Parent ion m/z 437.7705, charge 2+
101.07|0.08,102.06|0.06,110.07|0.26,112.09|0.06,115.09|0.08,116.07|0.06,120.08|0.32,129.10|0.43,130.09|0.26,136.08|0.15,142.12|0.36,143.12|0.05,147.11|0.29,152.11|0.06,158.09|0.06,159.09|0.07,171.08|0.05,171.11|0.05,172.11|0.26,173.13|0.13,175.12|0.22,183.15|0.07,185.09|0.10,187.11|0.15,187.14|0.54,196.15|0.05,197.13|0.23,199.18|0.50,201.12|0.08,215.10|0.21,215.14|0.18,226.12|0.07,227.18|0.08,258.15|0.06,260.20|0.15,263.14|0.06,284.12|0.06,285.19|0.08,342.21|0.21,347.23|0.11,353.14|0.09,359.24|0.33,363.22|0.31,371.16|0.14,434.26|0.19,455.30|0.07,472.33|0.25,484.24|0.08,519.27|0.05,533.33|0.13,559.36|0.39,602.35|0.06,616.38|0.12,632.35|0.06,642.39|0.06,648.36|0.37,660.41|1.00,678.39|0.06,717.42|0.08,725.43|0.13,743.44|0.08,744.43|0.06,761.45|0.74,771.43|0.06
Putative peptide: ILDVSSLK [0.90]
Mods: none | Elemental formula: C39H71N9O13 | Share of listed intensity explained: 29% | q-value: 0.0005 | Source protein: Oligoribonuclease (NCU16377, V5IQX0) | Position in protein: 146-153 | Protein's organism: Neurospora crassa | Residues whose order the peaks leave open: none
Annotation:
y7 761.45
a2 199.18
y1-H2O 129.10
y6 648.36
y1 147.11
y1-NH3 130.09
y4 434.26
y2 260.20
y5 533.33
y3 347.23
b2 227.18

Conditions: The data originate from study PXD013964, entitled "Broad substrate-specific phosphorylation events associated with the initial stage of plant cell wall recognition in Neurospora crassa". The analysed material came from Neurospora crassa. Sample conditions: strain: FGSC 2489; genotype: wild type; medium: Vogel's salts, pre-grown on 2% sucrose; treatment: D-galacturonic acid + L-rhamnose; dose: 1 mM each; time: 2 minute. Protease: trypsin. The instrument in this experiment was Q Exactive.